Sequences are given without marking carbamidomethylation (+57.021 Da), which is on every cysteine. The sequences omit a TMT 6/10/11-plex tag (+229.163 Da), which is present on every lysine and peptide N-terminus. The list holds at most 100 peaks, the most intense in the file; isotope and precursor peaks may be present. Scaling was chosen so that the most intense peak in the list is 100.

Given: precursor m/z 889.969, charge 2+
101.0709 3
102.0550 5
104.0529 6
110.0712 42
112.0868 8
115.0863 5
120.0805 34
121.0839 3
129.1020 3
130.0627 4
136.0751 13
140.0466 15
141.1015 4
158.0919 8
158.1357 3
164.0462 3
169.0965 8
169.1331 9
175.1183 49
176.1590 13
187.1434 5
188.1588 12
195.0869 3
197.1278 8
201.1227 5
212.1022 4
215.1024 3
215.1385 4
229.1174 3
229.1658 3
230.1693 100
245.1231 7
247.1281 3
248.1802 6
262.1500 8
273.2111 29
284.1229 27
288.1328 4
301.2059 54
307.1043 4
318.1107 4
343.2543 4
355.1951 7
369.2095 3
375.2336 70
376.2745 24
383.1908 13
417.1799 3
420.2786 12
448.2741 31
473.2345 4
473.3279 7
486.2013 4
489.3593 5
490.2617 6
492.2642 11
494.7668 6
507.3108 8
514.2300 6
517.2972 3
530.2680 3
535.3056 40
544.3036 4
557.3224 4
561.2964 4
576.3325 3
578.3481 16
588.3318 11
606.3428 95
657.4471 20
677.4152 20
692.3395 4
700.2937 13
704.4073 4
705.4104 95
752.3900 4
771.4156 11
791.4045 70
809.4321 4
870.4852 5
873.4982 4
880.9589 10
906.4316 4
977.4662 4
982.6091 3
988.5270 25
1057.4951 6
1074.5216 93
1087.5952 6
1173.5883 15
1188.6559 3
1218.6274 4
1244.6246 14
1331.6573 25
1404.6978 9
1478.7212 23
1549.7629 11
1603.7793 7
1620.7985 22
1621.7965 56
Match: AFSAVPADVMADLSR
Match probability: 0.99
Elemental formula: C75[13C]4H128N19[15N]O24S
Intensity explained: 74%
Backbone bonds with an ion: 14 of 14
Organism: Nematostella vectensis
Residues whose order the peaks leave open: none
Interpreted peaks: 104.0529: imm(M); 112.0868: imm(R-NH3); 120.0805: imm(F); 121.0839: imm(F) isotope; 141.1015: internal-PA-CO; 158.0919: y1-NH3; 169.0965: internal-PA; 169.1331: internal-VP-CO; 175.1183: y1; 197.1278: internal-VP; 201.1227: internal-LS; 215.1024: internal-DV; 229.1174: internal-DL; 230.1693: cleaved tag; 245.1231: y2-NH3; 262.1500: y2; 273.2111: a1; 284.1229: internal-PAD; 301.2059: b1; 318.1107: internal-MAD; 355.1951: internal-SAVP; 375.2336: y3; 383.1908: internal-VPAD; 417.1799: internal-ADVM; 420.2786: a2; 448.2741: b2; 473.2345: y4-NH3; 490.2617: y4; 507.3108: a3; 514.2300: internal-PADVM; 517.2972: b3-H2O; 535.3056: b3; 561.2964: y5; 578.3481: a4; 588.3318: b4-H2O; 606.3428: b4; 677.4152: a5; 692.3395: y6; 705.4104: b5; 791.4045: y7; 873.4982: b7; 880.9589: p-H2O 2+; 906.4316: y8; 977.4662: y9; 988.5270: b8; 1057.4951: y10-NH3; 1074.5216: y10; 1087.5952: b9; 1173.5883: y11; 1218.6274: b10; 1244.6246: y12; 1331.6573: y13; 1404.6978: b12; 1478.7212: y14

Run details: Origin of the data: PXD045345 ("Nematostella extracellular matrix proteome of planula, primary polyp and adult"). In terms of species, the sample is from Nematostella vectensis. Sample details: material: decellularized mesoglea (extracellular matrix). The proteins were cleaved with trypsin. MS used: Q Exactive.